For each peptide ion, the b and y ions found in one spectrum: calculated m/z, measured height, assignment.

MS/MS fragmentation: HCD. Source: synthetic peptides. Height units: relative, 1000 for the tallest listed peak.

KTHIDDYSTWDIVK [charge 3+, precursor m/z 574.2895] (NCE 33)
[147.113, 773] (y1)
[184.108, 9] (b3^2)
[230.150, 72] (b2)
[240.650, 20] (b4^2)
[246.181, 665] (y2)
[298.164, 213] (b5^2)
[330.689, 50] (y5^2)
[355.677, 798] (b6^2)
[359.265, 439] (y3)
[367.209, 314] (b3)
[381.213, 133] (y6^2)
[424.729, 24] (y7^2)
[437.209, 348] (b7^2)
[474.292, 731] (y4)
[480.293, 183] (b4)
[480.725, 179] (b8^2)
[506.261, 8] (y8^2)
[531.249, 37] (b9^2)
[595.320, 168] (b5)
[624.288, 15] (b10^2)
[660.372, 1000] (y5)
[681.802, 145] (b11^2)
[710.347, 662] (b6)
[738.344, 22] (b12^2)
[761.419, 794] (y6)
[787.878, 10] (b13^2)
[796.883, 23] (y13^2)
[848.451, 755] (y7)
[873.410, 239] (b7)
[960.442, 116] (b8)
[1011.515, 90] (y8)
[1061.490, 73] (b9)
[1126.542, 47] (y9)
[1241.568, 47] (y10)
[1247.569, 11] (b10)
[1354.652, 11] (y11)
[1362.596, 45] (b11)

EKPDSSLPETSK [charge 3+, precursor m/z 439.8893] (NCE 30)
[147.113, 103] (y1)
[234.145, 55] (y2)
[258.145, 54] (b2)
[281.148, 481] (y5^2)
[335.193, 234] (y3)
[464.235, 133] (y4)
[470.225, 19] (b4)
[482.235, 12] (y9^2)
[561.288, 1000] (y5)
[586.278, 17] (b11^2)
[644.289, 193] (b6)
[674.372, 15] (y6)

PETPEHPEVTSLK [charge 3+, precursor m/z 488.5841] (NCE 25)
[147.113, 213] (y1)
[227.103, 420] (b2)
[260.197, 29] (y2)
[328.150, 164] (b3)
[346.156, 301] (b6^2)
[387.224, 799] (y7^2)
[394.682, 23] (b7^2)
[448.277, 25] (y4)
[455.753, 85] (y8^2)
[459.204, 28] (b8^2)
[508.738, 27] (b9^2)
[520.275, 51] (y9^2)
[547.345, 76] (y5)
[554.246, 119] (b5)
[559.262, 43] (b10^2)
[568.801, 509] (y10^2)
[602.778, 50] (b11^2)
[619.325, 1000] (y11^2)
[659.320, 26] (b12^2)
[676.388, 67] (y6)
[683.846, 379] (y12^2)
[691.305, 201] (b6)
[773.440, 361] (y7)
[910.499, 26] (y8)

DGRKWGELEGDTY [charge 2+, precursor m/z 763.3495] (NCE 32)
[173.056, 29] (b2)
[182.081, 317] (y1)
[283.129, 484] (y2)
[329.157, 111] (b3)
[398.156, 12] (y3)
[415.201, 109] (b7^2)
[455.177, 9] (y4)
[457.252, 149] (b4)
[471.743, 156] (b8^2)
[536.265, 224] (b9^2)
[564.775, 280] (b10^2)
[584.220, 36] (y5)
[599.275, 35] (y10^2)
[622.289, 1000] (b11^2)
[643.331, 150] (b5)
[672.813, 228] (b12^2)
[697.304, 67] (y6)
[700.353, 73] (b6)
[705.836, 152] (y12^2)
[829.395, 400] (b7)
[942.479, 180] (b8)
[1071.522, 240] (b9)
[1128.543, 136] (b10)
[1197.542, 17] (y10)
[1243.570, 222] (b11)
[1344.618, 18] (b12)

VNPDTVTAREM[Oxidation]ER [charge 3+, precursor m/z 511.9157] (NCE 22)
[175.119, 2] (y1)
[214.119, 176] (b2)
[404.193, 2] (y6^2)
[454.716, 15] (y7^2)
[504.251, 10] (y8^2)
[554.774, 33] (y9^2)
[612.288, 21] (y10^2)
[660.814, 1000] (y11^2)
[717.836, 42] (y12^2)

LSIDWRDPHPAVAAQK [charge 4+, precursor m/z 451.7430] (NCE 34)
[147.113, 363] (y1)
[201.123, 218] (b2)
[275.171, 76] (y2)
[294.179, 29] (y6^2)
[342.706, 181] (y7^2)
[346.208, 89] (y3)
[411.235, 145] (y8^2)
[417.246, 120] (y4)
[459.761, 116] (y9^2)
[516.314, 133] (y5)
[587.351, 172] (y6)
[684.404, 1000] (y7)
[886.442, 30] (b7)
[1033.542, 32] (y10)

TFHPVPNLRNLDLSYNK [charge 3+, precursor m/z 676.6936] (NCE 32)
[147.113, 148] (y1)
[249.123, 22] (b2)
[261.156, 189] (y2)
[386.182, 667] (b3)
[424.219, 63] (y3)
[483.235, 9] (b4)
[511.251, 80] (y4)
[582.303, 61] (b5)
[624.335, 116] (y5)
[645.359, 20] (b11^2)
[702.873, 74] (b12^2)
[723.889, 616] (y12^2)
[739.362, 31] (y6)
[759.415, 44] (b13^2)
[773.423, 104] (y13^2)
[793.399, 59] (b7)
[802.931, 65] (b14^2)
[821.949, 1000] (y14^2)
[852.446, 12] (y7)
[884.462, 20] (b15^2)
[890.479, 85] (y15^2)
[966.489, 16] (y8)
[1446.770, 107] (y12)

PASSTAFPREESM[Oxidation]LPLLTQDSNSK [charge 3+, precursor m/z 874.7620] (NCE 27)
[147.113, 31] (y1)
[169.097, 582] (b2)
[234.145, 85] (y2)
[256.129, 369] (b3)
[343.161, 94] (b4)
[348.188, 43] (y3)
[435.220, 237] (y4)
[444.209, 53] (b5)
[515.246, 121] (b6)
[550.247, 122] (y5)
[551.791, 430] (y10^2)
[587.280, 34] (b11^2)
[608.333, 47] (y11^2)
[630.796, 48] (b12^2)
[662.314, 97] (b7)
[678.305, 155] (y6)
[704.314, 349] (b13^2)
[760.856, 333] (b14^2)
[779.353, 493] (y7)
[809.383, 102] (b15^2)
[865.925, 161] (b16^2)
[892.437, 324] (y8)
[922.467, 21] (b17^2)
[932.459, 21] (y16^2)
[972.990, 46] (b18^2)
[980.986, 327] (y17^2)
[1005.521, 134] (y9)
[1054.520, 281] (y18^2)
[1090.039, 323] (y19^2)
[1094.533, 28] (b20^2)
[1102.574, 1000] (y10)
[1140.562, 235] (y20^2)
[1173.553, 21] (b11)
[1184.078, 194] (y21^2)
[1215.658, 61] (y11)
[1227.594, 639] (y22^2)
[1260.585, 18] (b12)
[1263.113, 248] (y23^2)
[1407.621, 48] (b13)
[1449.725, 25] (y13)
[1520.705, 142] (b14)

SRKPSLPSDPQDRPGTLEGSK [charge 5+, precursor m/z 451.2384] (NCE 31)
[147.113, 361] (y1)
[234.145, 143] (y2)
[291.166, 439] (y3)
[323.510, 127] (b9^3)
[420.209, 468] (y4)
[427.248, 247] (b8^2)
[428.890, 272] (y12^3)
[472.762, 112] (y9^2)
[484.762, 1000] (b9^2)
[521.274, 116] (b14^3)
[530.275, 457] (y10^2)
[533.288, 154] (b10^2)
[533.293, 154] (y5)
[540.281, 151] (b15^3)
[573.964, 457] (b16^3)
[594.304, 203] (y11^2)
[611.659, 75] (b17^3)
[642.831, 186] (y12^2)
[722.382, 63] (y20^3)
[968.516, 95] (b9)

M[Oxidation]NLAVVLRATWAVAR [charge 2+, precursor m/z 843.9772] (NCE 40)
[175.119, 1000] (y1)
[246.156, 82] (y2)
[262.086, 137] (b2)
[345.224, 42] (y3)
[375.170, 152] (b3)
[416.262, 63] (y4)
[446.207, 42] (b4)
[465.767, 39] (y8^2)
[571.843, 32] (y10^2)
[602.341, 59] (y5)
[656.896, 47] (y12^2)
[703.389, 84] (y6)
[713.438, 82] (y13^2)
[770.460, 404] (y14^2)
[774.426, 253] (y7)
[1043.611, 48] (y9)

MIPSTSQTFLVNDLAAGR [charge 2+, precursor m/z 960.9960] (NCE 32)
[175.119, 433] (y1)
[232.140, 134] (y2)
[245.132, 255] (b2)
[303.178, 260] (y3)
[374.215, 184] (y4)
[487.299, 466] (y5)
[602.326, 134] (y6)
[716.369, 755] (y7)
[815.437, 809] (y8)
[838.934, 891] (y16^2)
[928.521, 916] (y9)
[1075.589, 1000] (y10)
[1176.637, 919] (y11)
[1304.696, 359] (y12)
[1391.728, 504] (y13)
[1492.775, 202] (y14)
[1579.807, 240] (y15)
[1676.860, 487] (y16)

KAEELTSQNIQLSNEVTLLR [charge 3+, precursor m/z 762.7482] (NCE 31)
[175.119, 396] (y1)
[200.139, 172] (b2)
[288.203, 149] (y2)
[329.182, 94] (b3)
[380.198, 164] (b7^2)
[401.287, 84] (y3)
[458.225, 136] (b4)
[501.249, 271] (b9^2)
[502.335, 272] (y4)
[557.791, 193] (b10^2)
[571.309, 306] (b5)
[601.403, 264] (y5)
[672.356, 229] (b6)
[678.362, 108] (b12^2)
[730.446, 234] (y6)
[759.388, 98] (b7)
[843.421, 90] (b15^2)
[844.489, 367] (y7)
[887.447, 322] (b8)
[931.521, 1000] (y8)
[1001.490, 587] (b9)
[1044.605, 684] (y9)
[1114.574, 295] (b10)
[1172.663, 504] (y10)
[1242.632, 134] (b11)

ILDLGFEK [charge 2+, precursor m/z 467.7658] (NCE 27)
[147.113, 21] (y1)
[227.175, 191] (b2)
[276.155, 53] (y2)
[342.202, 71] (b3)
[411.224, 9] (y7^2)
[423.224, 24] (y3)
[480.245, 113] (y4)
[593.329, 188] (y5)
[708.356, 1000] (y6)
[821.440, 459] (y7)